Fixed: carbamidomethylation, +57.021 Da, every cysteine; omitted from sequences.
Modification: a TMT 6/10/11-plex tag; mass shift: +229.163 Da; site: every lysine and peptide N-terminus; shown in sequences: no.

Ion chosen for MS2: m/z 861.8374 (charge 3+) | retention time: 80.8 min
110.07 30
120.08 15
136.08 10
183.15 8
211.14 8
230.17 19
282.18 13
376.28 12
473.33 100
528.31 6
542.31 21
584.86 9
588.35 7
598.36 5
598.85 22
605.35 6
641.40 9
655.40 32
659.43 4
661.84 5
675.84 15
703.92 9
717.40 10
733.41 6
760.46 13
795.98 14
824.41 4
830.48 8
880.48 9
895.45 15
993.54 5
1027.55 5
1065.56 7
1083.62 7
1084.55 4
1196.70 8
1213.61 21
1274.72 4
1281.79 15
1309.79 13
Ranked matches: {"MLRPLNELLPLAYIEDPK": "near certain, 99%"}
PTMs: only the fixed ones
Chemical formula: C114[13C]8H201N25[15N]2O31S
Monoisotopic mass: 2582.4912 Da
Protein match: Murinoglobulin-1 (Mug1, P28665)
Organism: Mus musculus
Order taken from the database: M1-E7
Marked peaks: y2+ 473.33, b9++ 655.40, b8++ 598.85, b7++ 542.31, intact tag 230.17, a9+ 1281.79, b12++ 795.98, b11++ 760.46, b9+ 1309.79, internal-PLA 282.18, y1+ 376.28, y4+ 717.40, imm Y 136.08, b10++ 703.92, internal-PL-CO 183.15, internal-PL 211.14, y5+ 830.48, b8+ 1196.70, y3+ 588.35, b7+ 1083.62, y6+ 993.54, y9+ 1274.72

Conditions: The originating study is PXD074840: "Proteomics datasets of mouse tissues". The sample under study is from Mus musculus. Sample conditions: strain: C57BL/6N; sex: male and female mixed in TMT set. The protease used was trypsin. Fragmentation by HCD; spectra measured on Orbitrap Exploris 240.